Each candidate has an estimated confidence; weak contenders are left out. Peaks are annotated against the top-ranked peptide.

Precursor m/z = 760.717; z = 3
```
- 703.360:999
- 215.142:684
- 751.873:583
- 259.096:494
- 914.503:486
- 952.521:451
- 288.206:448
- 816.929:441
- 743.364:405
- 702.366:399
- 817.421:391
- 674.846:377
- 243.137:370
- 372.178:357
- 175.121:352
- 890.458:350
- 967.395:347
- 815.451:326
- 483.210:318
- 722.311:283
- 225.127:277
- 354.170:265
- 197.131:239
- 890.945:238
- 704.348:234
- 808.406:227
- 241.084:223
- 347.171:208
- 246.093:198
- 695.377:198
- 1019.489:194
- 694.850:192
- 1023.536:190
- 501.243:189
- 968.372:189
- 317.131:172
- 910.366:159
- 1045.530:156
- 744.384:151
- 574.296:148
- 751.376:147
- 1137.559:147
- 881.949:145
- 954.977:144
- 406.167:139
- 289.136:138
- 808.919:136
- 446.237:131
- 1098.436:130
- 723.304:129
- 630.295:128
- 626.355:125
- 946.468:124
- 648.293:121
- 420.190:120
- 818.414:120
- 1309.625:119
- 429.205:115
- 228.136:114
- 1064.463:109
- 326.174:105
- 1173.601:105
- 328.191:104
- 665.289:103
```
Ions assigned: 175.121 [y1 +R]; 347.171 [y3 +GD]; 446.237 [y4 +V]; 574.296 [y5 +Q]; 702.366 [y6 +Q]; 815.451 [y7 +I]; 952.521 [y8 +H]; 1023.536 [y9 +A]; 1137.559 [y10 +N]; 674.846 [y12^2+ +PN]; 703.360 [y13^2+ +G]; 816.929 [y15^2+ +IN]; 890.458 [y16^2+ +F]; 954.977 [y17^2+ +E]; 1019.489 [y18^2+ +E]; 243.137 [b2 +EL]; 372.178 [b3 +E]; 648.293 [b5 +EF]; 429.205 [y4-17]; 694.850 [y13-17^2+]; 751.376 [y14-18^2+]; 751.873 [y14-17^2+]; 808.406 [y15-17^2+]; 881.949 [y16-17^2+]; 946.468 [y17-17^2+]; 225.127 [b2-18]; 354.170 [b3-18]; 483.210 [b4-18]; 630.295 [b5-18]; 743.364 [b6-18]; 215.142 [a2]; 228.136 [internal IN]; 241.084 [internal EE-18]; 259.096 [internal EE]; 406.167 [internal EEF]
Rank 1: ELEEFINGPNNAHIQQVGDR
Confidence in the match: 99%
Modified residues: none
Theoretical neutral mass: 2279.0931 Da
Bonds covered: 15 of 19
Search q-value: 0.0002
From protein: Clathrin heavy chain 1 (CLTC, Q00610)
Neutral mass: 2279.129 Da
Termini: one end was not made by the enzyme
Residues whose order the peaks leave open: E1-L2, I6-N7, P9-N10, G18-D19

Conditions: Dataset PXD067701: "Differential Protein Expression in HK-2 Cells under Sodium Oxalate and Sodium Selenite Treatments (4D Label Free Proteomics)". The analysed material came from Homo sapiens. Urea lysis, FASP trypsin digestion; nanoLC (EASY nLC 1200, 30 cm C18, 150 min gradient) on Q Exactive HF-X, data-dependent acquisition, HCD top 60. Conditions of this sample: strain: HK-2; material: cells. Proteolysis: trypsin. Fragmentation method: HCD.